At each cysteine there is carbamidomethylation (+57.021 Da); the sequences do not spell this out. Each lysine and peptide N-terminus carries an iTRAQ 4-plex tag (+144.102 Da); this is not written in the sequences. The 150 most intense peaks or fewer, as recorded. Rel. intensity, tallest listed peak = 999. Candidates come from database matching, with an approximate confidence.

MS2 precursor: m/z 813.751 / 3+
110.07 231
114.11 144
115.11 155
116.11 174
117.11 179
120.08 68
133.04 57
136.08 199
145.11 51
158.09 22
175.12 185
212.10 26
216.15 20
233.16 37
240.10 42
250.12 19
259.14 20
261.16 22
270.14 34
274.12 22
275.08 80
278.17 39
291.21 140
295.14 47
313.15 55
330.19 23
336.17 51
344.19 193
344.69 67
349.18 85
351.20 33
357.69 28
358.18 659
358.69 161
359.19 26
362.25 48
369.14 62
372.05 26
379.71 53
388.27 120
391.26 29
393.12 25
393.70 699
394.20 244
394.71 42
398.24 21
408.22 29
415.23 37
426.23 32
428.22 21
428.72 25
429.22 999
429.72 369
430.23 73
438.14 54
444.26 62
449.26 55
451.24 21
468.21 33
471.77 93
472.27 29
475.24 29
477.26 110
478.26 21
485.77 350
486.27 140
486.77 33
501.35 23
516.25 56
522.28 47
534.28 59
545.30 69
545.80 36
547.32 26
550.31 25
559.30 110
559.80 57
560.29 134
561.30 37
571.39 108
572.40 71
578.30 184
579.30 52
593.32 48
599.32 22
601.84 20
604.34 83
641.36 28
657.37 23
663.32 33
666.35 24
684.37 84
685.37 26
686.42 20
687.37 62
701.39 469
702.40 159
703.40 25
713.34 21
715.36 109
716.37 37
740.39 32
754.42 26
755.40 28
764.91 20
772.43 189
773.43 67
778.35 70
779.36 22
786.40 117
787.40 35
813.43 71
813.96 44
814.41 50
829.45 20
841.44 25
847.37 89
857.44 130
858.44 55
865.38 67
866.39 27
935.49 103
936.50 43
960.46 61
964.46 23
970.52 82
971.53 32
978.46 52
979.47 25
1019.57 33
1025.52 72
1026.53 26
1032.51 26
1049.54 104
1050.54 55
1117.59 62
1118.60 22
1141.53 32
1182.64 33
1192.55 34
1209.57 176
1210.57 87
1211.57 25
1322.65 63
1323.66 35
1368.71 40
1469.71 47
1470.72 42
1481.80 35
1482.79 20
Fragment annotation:
  175.12 y1 +R
  547.32 y5
  604.34 y6 +G
  701.39 y7 +P
  351.20 y7++
  772.43 y8 +A
  935.49 y9 +Y
  1049.54 y10 +N
  1209.57 y11 +C
  1322.65 y12 +I
  1469.71 y13 +F
  216.15 b1 +A
  330.19 b3 +GG
  477.26 b4 +F
  578.30 b5 +T
  715.36 b6 +H
  358.18 b6++
  786.40 b7 +A
  393.70 b7++
  857.44 b8 +A
  429.22 b8++
  970.52 b9 +L
  485.77 b9++
  1117.59 b10 +F
  559.30 b10++
  158.09 y1-NH3
  259.14 y2-NH3
  684.37 y7-NH3
  754.42 y8-H2O
  755.40 y8-NH3
  1032.51 y10-NH3
  1192.55 y11-NH3
  560.29 b5-H2O
  349.18 b6-H2O++
  449.26 a4
  550.31 a5
  687.37 a6
  829.45 a8
  212.10 int. PGG
  233.16 int. LF-CO
  261.16 int. LF
  274.12 int. IC
  275.08 int. CN
  313.15 int. PGGT
  426.23 int. PGGTL
  438.14 int. CNY
  534.28 int. LFIC
  110.07 imm. H
  120.08 imm. F
  133.04 imm. C(cam)
  136.08 imm. Y
  145.11 cleaved tag
  114.11 tag reporter
  115.11 tag reporter
  116.11 tag reporter
  117.11 tag reporter
  358.69 b6++ 13C
  359.19 b6++ 13C2
  394.20 b7++ 13C
  394.71 b7++ 13C2
  429.72 b8++ 13C
  430.23 b8++ 13C2
  478.26 b4 13C
  486.27 b9++ 13C
  486.77 b9++ 13C2
  559.80 b10++ 13C
  561.30 b5-H2O 13C
  579.30 b5 13C
  685.37 y7-NH3 13C
  702.40 y7 13C
  703.40 y7 13C2
  716.37 b6 13C
  773.43 y8 13C
  787.40 b7 13C
  858.44 b8 13C
  936.50 y9 13C
  971.53 b9 13C
  1050.54 y10 13C
  1118.60 b10 13C
  1210.57 y11 13C
  1211.57 y11 13C2
  1323.66 y12 13C
  1470.72 y13 13C
Plausible peptides:
1. AGGFTHAALFICNYAPGGTLTR | secure
Chemical formula: C107[13C]3H167N30[15N]O30S
Calculated monoisotopic mass: 2438.2287 Da
Bonds covered: 17 of 21
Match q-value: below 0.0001
From protein: GLIPR1-like protein 2 (Glipr1l2, Q9CQ35)
Residues: 178-199
Stretches of unproven order: G18-T21

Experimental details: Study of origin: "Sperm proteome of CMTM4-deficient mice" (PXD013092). In terms of species, the sample is from Mus musculus. Conditions of this sample: material: sperm; itraq mix: Cmtm4 knockout and wild type. The proteins had been digested by trypsin. The mass spectrometer was Q Exactive.